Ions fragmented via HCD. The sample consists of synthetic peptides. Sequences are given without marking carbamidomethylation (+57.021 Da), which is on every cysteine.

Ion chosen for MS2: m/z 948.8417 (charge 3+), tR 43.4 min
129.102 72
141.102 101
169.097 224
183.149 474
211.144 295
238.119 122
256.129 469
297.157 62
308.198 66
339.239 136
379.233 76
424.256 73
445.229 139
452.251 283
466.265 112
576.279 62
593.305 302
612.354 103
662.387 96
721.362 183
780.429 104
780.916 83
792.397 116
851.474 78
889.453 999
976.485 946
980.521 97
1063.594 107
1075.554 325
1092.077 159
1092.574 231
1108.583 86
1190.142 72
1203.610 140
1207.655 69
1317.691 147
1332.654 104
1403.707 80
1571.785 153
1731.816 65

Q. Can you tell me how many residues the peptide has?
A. The peptide is 28 residues long.

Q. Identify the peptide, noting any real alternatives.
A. PLPASPVPLKLCPAAEQVSPAGAPYGTR
Certainty: 0.99

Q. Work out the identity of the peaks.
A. int(PA-CO) = 141.102, int(PA) = 169.097, a2 = 183.149, b2 = 211.144, int(PAS-H2O) = 238.119, int(PAS) = 256.129, y5 2+ = 297.157, b3 = 308.198, int(PLK) = 339.239, b4 = 379.233, y9 2+ = 445.229, int(PASPV) = 452.251, b5 = 466.265, y5-NH3 = 576.279, y5 = 593.305, int(PLKLC) = 612.354, b7 = 662.387, y7 = 721.362, y8 = 792.397, y9 = 889.453, y10 = 976.485, y11 = 1075.554, y21 2+ = 1092.077, y21 2+ iso1 = 1092.574, y23 2+ = 1190.142, y12 = 1203.610, y26 2+ = 1317.691, y13 = 1332.654, y14 = 1403.707, y16 = 1571.785, y17 = 1731.816

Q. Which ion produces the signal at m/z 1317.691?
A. m/z 1317.691 is assigned as y26 2+, that is, the last 26 residues (PASPVPLKLCPAAEQVSPAGAPYGTR), charge 2+.